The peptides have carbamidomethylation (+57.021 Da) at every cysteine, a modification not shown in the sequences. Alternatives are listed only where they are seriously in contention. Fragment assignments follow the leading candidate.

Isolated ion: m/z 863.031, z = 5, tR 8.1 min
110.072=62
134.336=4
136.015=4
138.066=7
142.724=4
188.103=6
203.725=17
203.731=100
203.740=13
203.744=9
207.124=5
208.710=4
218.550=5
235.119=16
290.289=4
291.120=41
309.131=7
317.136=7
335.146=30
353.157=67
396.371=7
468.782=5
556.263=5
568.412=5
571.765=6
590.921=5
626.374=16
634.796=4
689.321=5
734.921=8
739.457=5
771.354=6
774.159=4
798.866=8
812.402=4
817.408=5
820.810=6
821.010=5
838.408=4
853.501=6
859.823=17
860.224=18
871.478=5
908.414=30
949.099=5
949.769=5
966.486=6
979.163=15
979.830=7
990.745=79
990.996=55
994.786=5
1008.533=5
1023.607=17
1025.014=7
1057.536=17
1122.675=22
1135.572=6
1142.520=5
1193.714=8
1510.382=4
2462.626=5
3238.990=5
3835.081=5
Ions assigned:
* 626.374 = y5+
* 739.457 = y6+
* 853.501 = y7+
* 1023.607 = y9+
* 1122.675 = y10+
* 1193.714 = y11+
* 871.478 = y15++
* 1008.533 = y17++
* 979.163 = y24+++
* 353.157 = b3+
* 771.354 = b7+
* 908.414 = b8+
* 1142.520 = b10+
* 571.765 = b10++
* 335.146 = b3-H2O+
* 188.103 = a2+
* 556.263 = internal PPSHH
* 110.072 = H immonium
Potential peptides:
* NTHPPSHHPHPHPHHHHHHHHHHHHAVGLNLSHVRK	fairly confident, 90%
PTMs: none | Calculated monoisotopic mass: 4310.0920 Da | Matched intensity: 36% | Bond coverage: 13 of 35 | Order not shown by the fragments: N1-H3, P4-H7, P9-H10, P11-H12, P13-H19, G28-L29, S32-K36

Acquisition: The sample is from Homo sapiens. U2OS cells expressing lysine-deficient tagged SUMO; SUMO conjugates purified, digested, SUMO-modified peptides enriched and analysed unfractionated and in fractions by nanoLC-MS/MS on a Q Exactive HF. Recorded for this sample: strain: U2OS; material: cells; method: Q Exactive HF. Protease: trypsin. How were the ions fragmented? By HCD.